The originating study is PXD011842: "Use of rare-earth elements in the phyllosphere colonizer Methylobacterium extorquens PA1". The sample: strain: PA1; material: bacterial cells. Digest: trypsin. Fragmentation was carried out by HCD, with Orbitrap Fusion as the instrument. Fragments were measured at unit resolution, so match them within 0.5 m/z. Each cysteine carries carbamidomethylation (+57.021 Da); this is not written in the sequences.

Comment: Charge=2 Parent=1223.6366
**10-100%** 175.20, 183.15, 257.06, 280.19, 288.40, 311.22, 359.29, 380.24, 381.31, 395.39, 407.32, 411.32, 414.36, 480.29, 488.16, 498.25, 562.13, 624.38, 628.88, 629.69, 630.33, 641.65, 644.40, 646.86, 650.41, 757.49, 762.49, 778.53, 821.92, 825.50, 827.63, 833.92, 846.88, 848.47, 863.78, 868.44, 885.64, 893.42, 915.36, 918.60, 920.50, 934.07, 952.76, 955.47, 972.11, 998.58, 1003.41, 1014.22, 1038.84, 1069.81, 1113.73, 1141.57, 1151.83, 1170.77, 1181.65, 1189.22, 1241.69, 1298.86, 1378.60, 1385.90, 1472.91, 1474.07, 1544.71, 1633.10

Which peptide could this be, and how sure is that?
- GSPISLSTACSSGATAIQLGVEAIR [very strong]

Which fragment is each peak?
175.20 = y1+, 288.40 = y2+, 359.29 = y3+, 414.36 = a5+, 488.16 = y4+, 624.38 = b7-H2O+, 644.40 = y6+, 757.49 = y7+, 868.44 = y8-NH3+, 885.64 = y8+, 998.58 = y9+, 1003.41 = y20++, 1069.81 = y10+, 1151.83 = y23++, 1170.77 = y11+, 1241.69 = y12+, 1298.86 = y13+, 1385.90 = y14+, 1472.91 = y15+, 1633.10 = y16+

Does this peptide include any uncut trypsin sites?
The peptide contains none.

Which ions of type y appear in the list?
y1, y2, y3, y4, y6, y7, y8, y9, y10, y11, y12, y13, y14, y15, y16, y20 and y23.

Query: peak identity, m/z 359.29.
Assignment for m/z 359.29: y3+, i.e. the last 3 residues (AIR), charge 1+.

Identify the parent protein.
Beta-ketoacyl-ACP synthase (KEC54_26085, A0AAX3WGY1), residues 170 to 194 (other genes whose proteins hold it: 1).